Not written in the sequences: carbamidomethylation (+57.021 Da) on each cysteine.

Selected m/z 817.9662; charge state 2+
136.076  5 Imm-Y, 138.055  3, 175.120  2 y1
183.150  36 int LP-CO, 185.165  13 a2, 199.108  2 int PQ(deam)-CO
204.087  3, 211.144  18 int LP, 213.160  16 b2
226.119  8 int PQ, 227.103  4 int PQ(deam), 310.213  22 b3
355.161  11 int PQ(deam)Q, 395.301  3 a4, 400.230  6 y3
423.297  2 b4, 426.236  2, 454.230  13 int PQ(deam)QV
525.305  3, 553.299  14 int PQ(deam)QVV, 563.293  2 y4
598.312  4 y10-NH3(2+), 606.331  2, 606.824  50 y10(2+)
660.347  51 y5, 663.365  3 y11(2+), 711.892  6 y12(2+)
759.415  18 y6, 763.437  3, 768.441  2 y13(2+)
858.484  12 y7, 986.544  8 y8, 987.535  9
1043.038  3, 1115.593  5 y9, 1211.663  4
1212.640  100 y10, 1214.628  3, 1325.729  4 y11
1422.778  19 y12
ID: VLPIPQ(deam)QVVPYPQR
Match probability: 0.70
Next best: VLPIPQQ(deam)VVPYPQR (confidence 0.30)
Source protein: Beta-casein (CSN2, P05814); Taxon: Homo sapiens; Neutral mass: 1633.918 Da

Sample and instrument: This one is from Homo sapiens. Recorded for this sample: material: breast milk. Protein cleavage by trypsin. Fragmented by HCD.